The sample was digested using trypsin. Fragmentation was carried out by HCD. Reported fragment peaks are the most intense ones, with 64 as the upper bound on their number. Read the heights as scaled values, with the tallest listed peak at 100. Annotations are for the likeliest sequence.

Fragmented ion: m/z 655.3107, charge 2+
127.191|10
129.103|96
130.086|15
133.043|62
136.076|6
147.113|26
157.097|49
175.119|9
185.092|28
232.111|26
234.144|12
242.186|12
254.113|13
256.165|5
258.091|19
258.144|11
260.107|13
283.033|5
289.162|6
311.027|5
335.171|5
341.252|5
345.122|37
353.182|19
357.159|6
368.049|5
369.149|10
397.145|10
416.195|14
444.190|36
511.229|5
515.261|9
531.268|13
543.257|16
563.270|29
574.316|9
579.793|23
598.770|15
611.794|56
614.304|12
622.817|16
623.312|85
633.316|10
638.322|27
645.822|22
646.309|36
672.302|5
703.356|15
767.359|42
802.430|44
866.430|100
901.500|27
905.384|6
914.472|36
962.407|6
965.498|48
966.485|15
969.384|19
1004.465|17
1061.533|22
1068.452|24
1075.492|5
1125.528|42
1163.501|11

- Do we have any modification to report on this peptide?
  Yes, namely carbamidomethylation on C3 and oxidation on M8.

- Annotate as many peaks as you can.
  147.113	y1 +K
638.322	y5
767.359	y6 +E
866.430	y7 +V
965.498	y8 +V
1125.528	y9 +C[Carbamidomethyl]
563.270	y9(2+)
611.794	y10(2+) +P
185.092	b2 +SP
345.122	b3 +C[Carbamidomethyl]
444.190	b4 +V
543.257	b5 +V
672.302	b6 +E
1163.501	b10
129.103	y1-H2O
130.086	y1-NH3
258.144	y2-H2O
574.316	y5-CH4SO
802.430	y7-CH4SO
901.500	y8-CH4SO
1061.533	y9-CH4SO
531.268	y9-CH4SO(2+)
579.793	y10-CH4SO(2+)
157.097	a2
416.195	a4
515.261	a5
623.312	parent-CH4SO(2+)
646.309	parent-H2O(2+)
232.111	int. C[Carbamidomethyl]V-CO
258.091	int. PC[Carbamidomethyl]
260.107	int. C[Carbamidomethyl]V
357.159	int. PC[Carbamidomethyl]V
133.043	imm C(cam)

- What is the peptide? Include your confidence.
    SPC[Carbamidomethyl]VVESM[Oxidation]KEK | confident, 99%

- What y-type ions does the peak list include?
  y1, y5, y6, y7, y8, y9 and y10.

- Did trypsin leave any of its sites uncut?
  The missed-cleavage count is 1, with no cut after K9.

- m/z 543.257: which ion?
  The peak at m/z 543.257 is the ion b5, which here means the first 5 residues (SPCVV), charge 1+.

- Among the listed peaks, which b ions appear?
  b2, b3, b4, b5, b6 and b10.